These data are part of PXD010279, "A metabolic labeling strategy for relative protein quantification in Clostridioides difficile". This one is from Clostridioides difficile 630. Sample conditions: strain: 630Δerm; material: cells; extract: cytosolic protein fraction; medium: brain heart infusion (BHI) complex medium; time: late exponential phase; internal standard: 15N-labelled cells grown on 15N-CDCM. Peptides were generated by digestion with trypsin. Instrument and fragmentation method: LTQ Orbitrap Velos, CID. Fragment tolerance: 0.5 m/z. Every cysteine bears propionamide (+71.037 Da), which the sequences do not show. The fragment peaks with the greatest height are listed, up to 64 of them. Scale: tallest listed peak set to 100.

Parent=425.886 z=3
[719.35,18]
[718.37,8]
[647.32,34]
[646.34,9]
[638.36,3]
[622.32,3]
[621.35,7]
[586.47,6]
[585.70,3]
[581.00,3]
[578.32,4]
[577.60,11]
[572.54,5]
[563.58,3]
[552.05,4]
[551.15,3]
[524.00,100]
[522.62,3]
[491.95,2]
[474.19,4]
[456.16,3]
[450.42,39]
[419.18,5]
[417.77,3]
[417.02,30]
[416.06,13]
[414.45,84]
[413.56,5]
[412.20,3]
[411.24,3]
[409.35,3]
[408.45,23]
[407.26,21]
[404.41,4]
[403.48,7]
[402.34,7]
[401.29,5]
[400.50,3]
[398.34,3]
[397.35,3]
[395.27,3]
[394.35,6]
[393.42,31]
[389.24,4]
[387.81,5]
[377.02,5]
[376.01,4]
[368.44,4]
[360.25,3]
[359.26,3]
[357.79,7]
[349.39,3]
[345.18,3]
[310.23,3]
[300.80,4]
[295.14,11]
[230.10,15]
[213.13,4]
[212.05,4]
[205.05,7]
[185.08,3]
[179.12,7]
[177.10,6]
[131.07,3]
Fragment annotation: y7++ = 393.42; y8++ +N = 450.42; y9++ +F = 524.00; b2 +DN = 230.10
Likeliest peptide: DNFNANIRPSK
How sure: very high
Close rivals: n/a
Chemical formula: C54H86N18O18 | Share of listed intensity explained: 29% | Backbone bonds with an ion: 3 of 10 | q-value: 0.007 | Source protein: Cell wall binding protein cwp13 (cwp13, Q186V9) | Position in protein: 270-280 | Organism: Clostridioides difficile | Measured neutral mass: 1274.636 Da | Order taken from the database: D1-N2, A5-K11